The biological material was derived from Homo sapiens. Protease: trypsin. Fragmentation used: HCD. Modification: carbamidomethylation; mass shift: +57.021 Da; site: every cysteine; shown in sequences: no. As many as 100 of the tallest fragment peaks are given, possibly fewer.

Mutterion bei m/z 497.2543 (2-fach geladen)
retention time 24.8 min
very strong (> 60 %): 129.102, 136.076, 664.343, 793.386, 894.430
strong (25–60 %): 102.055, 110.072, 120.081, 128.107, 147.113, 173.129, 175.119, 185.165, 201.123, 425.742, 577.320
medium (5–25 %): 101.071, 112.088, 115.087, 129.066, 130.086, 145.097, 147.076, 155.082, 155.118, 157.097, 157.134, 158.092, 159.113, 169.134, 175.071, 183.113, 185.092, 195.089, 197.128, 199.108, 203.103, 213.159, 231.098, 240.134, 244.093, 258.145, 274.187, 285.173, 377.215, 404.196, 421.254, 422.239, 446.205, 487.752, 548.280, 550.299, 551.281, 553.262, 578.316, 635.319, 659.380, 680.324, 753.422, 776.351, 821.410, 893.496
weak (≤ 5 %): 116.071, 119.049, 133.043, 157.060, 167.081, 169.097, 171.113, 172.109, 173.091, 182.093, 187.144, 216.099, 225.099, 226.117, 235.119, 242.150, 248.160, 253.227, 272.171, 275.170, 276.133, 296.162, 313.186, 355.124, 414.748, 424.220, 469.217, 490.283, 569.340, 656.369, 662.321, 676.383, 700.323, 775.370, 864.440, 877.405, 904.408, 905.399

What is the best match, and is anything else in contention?
VTENEFVR (very strong, 99%)

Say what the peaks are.
175.119 = y1; 274.187 = y2; 421.254 = y3; 550.299 = y4; 664.343 = y5; 793.386 = y6; 894.430 = y7; 201.123 = b2; 158.092 = y1-NH3; 775.370 = y6-H2O; 776.351 = y6-NH3; 877.405 = y7-NH3; 183.113 = b2-H2O; 173.129 = a2; 102.055 = imm. E; 112.088 = imm. R-NH3; 120.081 = imm. F

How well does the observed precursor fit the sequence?
Referenced to the computed m/z of 497.2536, the error is +1.3 ppm.

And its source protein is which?
Coiled-coil domain-containing protein 40 (CCDC40, Q4G0X9), residues 863 to 870.

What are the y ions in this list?
y1, y2, y3, y4, y5, y6 and y7.